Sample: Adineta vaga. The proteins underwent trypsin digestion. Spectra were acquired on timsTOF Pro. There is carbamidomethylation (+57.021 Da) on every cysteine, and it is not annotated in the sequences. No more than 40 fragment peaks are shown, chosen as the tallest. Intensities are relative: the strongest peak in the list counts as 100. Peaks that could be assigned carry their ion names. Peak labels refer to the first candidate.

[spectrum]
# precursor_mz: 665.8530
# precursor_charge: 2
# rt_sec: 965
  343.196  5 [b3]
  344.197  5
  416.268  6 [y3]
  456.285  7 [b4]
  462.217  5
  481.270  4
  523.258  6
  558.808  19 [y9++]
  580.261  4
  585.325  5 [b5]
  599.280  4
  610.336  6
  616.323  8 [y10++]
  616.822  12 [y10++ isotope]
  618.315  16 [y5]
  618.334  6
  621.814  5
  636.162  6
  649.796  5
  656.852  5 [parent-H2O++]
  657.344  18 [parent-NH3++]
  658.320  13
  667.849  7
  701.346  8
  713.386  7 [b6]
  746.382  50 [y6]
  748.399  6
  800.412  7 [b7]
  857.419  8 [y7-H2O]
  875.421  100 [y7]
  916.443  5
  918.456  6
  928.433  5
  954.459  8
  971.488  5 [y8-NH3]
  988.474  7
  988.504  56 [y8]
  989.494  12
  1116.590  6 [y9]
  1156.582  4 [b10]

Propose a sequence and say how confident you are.
VDKLEQSDQLR (confident, 99%)

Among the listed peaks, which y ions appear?
y3, y5, y6, y7, y8, y9 and y10.